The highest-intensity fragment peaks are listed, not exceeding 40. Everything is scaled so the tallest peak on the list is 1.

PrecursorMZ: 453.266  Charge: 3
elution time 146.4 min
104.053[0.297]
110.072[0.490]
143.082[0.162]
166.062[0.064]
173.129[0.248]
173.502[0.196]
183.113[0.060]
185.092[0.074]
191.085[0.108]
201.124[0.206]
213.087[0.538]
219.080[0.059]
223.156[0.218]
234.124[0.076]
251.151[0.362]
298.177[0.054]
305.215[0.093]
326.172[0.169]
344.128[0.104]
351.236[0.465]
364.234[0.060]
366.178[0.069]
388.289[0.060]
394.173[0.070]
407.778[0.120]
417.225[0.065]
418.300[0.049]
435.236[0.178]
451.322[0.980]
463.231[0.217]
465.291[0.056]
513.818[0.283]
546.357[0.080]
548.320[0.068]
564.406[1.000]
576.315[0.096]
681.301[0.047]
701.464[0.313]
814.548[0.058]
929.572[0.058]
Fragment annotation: 451.322: y1 +K[+304.2071] | 564.406: y2 +L | 701.464: y3 +H | 351.236: y3++ | 814.548: y4 +L | 407.778: y4++ | 929.572: y5 +D | 465.291: y5++ | 513.818: y6++ +P | 201.124: b2 +IS | 183.113: b2-H2O | 173.129: a2 | 185.092: int PD-CO | 191.085: int SM-CO | 213.087: int PD | 219.080: int SM | 223.156: int LH-CO | 251.151: int LH | 326.172: int PDL | 344.128: int MPD | 364.234: int LHL | 366.178: int DLH | 463.231: int PDLH | 576.315: int PDLHL | 104.053: Imm-M | 110.072: Imm-H | 305.215: cleaved tag
Peptide call: ISMPDLHLK[+304.2071]
Assignment confidence: 99%
Modified residues: a TMTpro tag on K9 | Formula: C55[13C]7H105N13[15N]2O16S | Bond coverage: 7 of 8 | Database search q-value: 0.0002 | Protein's organism: Mus musculus | Measured neutral mass: 1356.776 Da | Stretches of unproven order: I1-S2

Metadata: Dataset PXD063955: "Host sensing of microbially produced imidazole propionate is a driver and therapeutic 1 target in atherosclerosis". Sample species: Mus musculus. Digestion protease: trypsin. Fragmentation by HCD; spectra measured on Orbitrap Fusion.